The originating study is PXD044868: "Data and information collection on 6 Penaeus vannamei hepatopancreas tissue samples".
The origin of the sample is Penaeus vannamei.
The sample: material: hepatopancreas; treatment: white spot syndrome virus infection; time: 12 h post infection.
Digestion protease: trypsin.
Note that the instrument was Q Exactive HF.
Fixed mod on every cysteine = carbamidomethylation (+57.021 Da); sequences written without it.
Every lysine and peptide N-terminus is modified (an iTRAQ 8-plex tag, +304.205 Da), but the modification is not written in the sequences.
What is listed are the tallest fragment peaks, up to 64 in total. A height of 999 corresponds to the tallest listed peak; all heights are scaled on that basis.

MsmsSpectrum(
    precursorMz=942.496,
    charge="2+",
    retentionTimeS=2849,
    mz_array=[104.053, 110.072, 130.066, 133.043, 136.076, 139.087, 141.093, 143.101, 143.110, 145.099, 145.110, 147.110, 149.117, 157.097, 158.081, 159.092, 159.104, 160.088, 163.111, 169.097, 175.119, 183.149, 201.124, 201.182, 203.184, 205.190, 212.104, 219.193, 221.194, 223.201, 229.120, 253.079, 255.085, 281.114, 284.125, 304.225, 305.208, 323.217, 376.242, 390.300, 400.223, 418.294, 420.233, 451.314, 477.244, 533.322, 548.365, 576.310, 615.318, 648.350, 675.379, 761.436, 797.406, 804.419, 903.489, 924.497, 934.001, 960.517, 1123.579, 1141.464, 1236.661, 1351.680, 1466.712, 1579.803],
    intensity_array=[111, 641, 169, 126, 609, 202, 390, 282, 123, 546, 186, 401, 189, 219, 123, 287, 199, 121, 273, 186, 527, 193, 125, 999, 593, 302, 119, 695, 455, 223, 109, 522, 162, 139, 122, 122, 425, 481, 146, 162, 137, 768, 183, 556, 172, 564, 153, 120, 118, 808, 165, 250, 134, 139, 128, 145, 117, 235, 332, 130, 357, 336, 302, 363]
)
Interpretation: LDDIYGVEVVGGSTR [fairly confident]
Modifications: only the fixed ones | Monoisotopic mass: 1882.9943 Da | Cleavages seen: 11 of 14 | From protein: Heat shock protein (C7M84_002199, A0A3R7MCL9) | Organism: Penaeus vannamei | Precursor neutral mass: 1882.977 Da
Marked peaks:
ion	m/z
Imm-Y	136.076
y1	175.119
a1	390.300
b1	418.294
y5	477.244
b2	533.322
y6	576.310
b3	648.350
y7	675.379
b4	761.436
y8	804.419
y9	903.489
b5	924.497
prec-NH3^2	934.001
y10	960.517
y11	1123.579
y12	1236.661
y13	1351.680
y14	1466.712